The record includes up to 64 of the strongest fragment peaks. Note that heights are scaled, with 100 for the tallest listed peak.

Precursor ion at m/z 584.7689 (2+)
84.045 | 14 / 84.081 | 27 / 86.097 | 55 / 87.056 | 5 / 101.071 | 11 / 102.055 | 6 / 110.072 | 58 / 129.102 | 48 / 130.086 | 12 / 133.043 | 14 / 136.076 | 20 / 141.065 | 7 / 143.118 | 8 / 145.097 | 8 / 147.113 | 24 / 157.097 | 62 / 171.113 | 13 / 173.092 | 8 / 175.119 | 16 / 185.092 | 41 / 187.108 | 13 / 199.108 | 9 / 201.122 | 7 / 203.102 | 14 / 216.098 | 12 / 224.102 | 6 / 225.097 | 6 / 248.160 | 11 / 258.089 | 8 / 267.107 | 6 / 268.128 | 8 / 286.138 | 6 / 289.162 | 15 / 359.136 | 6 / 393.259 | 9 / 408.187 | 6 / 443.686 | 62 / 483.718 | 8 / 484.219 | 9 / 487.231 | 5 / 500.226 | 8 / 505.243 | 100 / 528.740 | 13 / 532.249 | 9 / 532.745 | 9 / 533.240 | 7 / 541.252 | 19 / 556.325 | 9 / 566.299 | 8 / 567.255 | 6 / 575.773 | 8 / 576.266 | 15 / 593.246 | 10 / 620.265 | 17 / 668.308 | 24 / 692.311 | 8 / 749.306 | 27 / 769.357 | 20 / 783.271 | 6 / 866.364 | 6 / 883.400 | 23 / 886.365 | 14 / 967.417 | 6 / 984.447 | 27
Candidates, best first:
  SPTNTYPC[+57.0215]TK, probability 99%
Mods: carbamidomethylation on C8 | Formula: C49H77N13O18S | Mass error: +0.2 ppm | Matched intensity: 55% | Bond coverage: 9 of 9 | Taxon: Giardia intestinalis | Precursor neutral mass: 1167.523 Da | Residues whose order the peaks leave open: none
Annotation: imm K-NH3 at 84.08, imm N at 87.06, y1-H2O at 129.10, y1-NH3 at 130.09, imm C(cam) at 133.04, imm Y at 136.08, y1 at 147.11, a2 at 157.10, int. PT-CO at 171.11, b2 at 185.09, int. PT at 199.11, int. TN at 216.10, y2 at 248.16, int. PC[+57.0215] at 258.09, b3-H2O at 268.13, b3 at 286.14, int. PC[+57.0215]T at 359.14, y3 at 408.19, y8-H2O^2+ at 483.72, y8-NH3^2+ at 484.22, y4-H2O at 487.23, y4 at 505.24, y9-H2O^2+ at 532.25, y9-NH3^2+ at 532.75, y9^2+ at 541.25, y5 at 668.31, y6 at 769.36, y7-NH3 at 866.36, y7 at 883.40, y8-NH3 at 967.42, y8 at 984.45

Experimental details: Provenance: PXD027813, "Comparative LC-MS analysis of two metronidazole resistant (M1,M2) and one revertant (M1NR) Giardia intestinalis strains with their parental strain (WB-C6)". Taxon: Giardia lamblia ATCC 50803. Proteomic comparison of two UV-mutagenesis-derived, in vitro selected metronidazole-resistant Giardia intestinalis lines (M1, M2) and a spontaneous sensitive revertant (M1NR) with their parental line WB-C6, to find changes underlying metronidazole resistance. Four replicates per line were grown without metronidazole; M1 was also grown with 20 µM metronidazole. The sample: material: trophozoite cells; medium: TYI-S-33; strain: WB-C6; genotype: parental, metronidazole sensitive. Protein cleavage by trypsin. Spectra from Q Exactive Plus, fragmentation method HCD.